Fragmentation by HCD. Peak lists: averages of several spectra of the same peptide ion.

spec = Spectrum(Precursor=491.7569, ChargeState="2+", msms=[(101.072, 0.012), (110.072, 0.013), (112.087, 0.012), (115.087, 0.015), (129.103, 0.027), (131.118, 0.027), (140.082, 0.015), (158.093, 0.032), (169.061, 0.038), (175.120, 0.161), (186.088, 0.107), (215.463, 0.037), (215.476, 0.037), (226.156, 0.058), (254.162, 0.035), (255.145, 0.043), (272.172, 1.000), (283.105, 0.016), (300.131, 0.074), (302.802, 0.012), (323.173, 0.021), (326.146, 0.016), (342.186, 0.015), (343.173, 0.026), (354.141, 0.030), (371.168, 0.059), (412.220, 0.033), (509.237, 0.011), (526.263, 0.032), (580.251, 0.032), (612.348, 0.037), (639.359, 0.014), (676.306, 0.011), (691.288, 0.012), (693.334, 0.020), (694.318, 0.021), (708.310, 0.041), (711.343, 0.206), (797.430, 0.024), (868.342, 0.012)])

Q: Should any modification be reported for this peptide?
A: Nope.

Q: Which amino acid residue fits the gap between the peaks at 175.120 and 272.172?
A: The peaks are 97.052 apart, matching proline (P) with residue mass 97.053.

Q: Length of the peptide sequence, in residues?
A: 9 residues.

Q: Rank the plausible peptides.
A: GQNAPKDPR
Confidence: 99%
Other contenders: none close

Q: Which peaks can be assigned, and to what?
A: 101.072 = immonium Q, 112.087 = immonium R-17, 158.093 = a2, 169.061 = b2-17, 175.120 = y1, 186.088 = b2, 226.156 = internal PK, 254.162 = y2-18, 255.145 = y2-17, 272.172 = y2, 283.105 = b3-17, 300.131 = b3, 343.173 = a4, 354.141 = b4-17, 371.168 = b4, 412.220 = internal APKD, 612.348 = y5, 693.334 = b7-18, 694.318 = b7-17, 711.343 = b7, 797.430 = y7

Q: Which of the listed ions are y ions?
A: y1, y2, y5 and y7.

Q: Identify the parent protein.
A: Der GTPase-activating protein YihI (yihI, P0A8H6), residues 57 to 65.